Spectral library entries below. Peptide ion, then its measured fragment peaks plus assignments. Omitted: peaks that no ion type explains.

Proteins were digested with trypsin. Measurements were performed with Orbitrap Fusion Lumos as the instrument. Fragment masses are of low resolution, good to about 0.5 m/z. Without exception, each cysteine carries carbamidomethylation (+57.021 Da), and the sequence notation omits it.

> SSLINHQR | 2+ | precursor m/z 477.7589
-----
	110.1;9 (imm H)
	147.1;23 (a2+)
	175.1;40 (y1+)
	270.2;34 (b3-H2O+)
	288.1;13 (b3+)
	303.1;8 (y2+)
	334.2;11 (y5++)
	390.7;13 (y6++ or b7++)
	434.3;12 (y7++)
	440.2;18 (y3+)
	468.9;20 (parent-H2O++)
	537.2;25 (y4-NH3+)
	554.2;100 (y4+)
	650.3;17 (y5-NH3+)
	667.3;73 (y5+)
	780.4;27 (y6+ or b7+)
-----
Confidence: 99%

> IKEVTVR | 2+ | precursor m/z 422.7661
-----
	158.1;3 (y1-NH3+)
	175.1;12 (y1+)
	225.2;3 (b2-NH3+)
	242.2;6 (b2+)
	257.2;5 (y2-NH3+)
	274.2;4 (y2+)
	366.3;17 (y6++)
	371.2;5 (b3+)
	375.3;7 (y3+)
	456.2;2 (y4-H2O+)
	474.3;26 (y4+)
	571.3;3 (b5+)
	585.3;9 (y5-H2O+)
	603.4;100 (y5+)
	731.5;22 (y6+)
-----
Confidence: 99%

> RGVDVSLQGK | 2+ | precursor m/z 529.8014
-----
	147.0;28 (y1+)
	186.1;26 (a2+ or y2-H2O+)
	204.1;82 (y2+)
	332.1;22 (y3+)
	428.2;73 (b4+)
	445.4;35 (y4+)
	520.7;40 (parent-H2O++)
	527.2;22 (b5+)
	596.2;24 (b6-H2O+)
	614.3;100 (b6+)
	631.2;21 (y6+)
	727.3;69 (b7+)
	855.4;80 (b8+)
	895.3;9 (b9-NH3+)
	912.4;32 (b9+)
	913.3;13 (b9+ iso1)
-----
Confidence: 99%

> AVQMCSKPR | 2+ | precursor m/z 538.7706
-----
	143.1;46 (a2+)
	171.0;18 (b2+)
	254.1;3 (y2-H2O+)
	272.2;19 (y2+)
	299.1;13 (b3+)
	324.3;11 (y5++)
	444.9;100 (y7-H2O++)
	453.6;18 (y7++)
	487.2;14 (y4+)
	530.1;41 (parent-H2O++)
	572.1;4 (b5-H2O+)
	647.3;28 (y5+)
	648.3;3 (y5+ iso1)
	778.3;42 (y6+)
	889.2;17 (y7-NH3+)
	906.3;20 (y7+)
-----
Confidence: 99%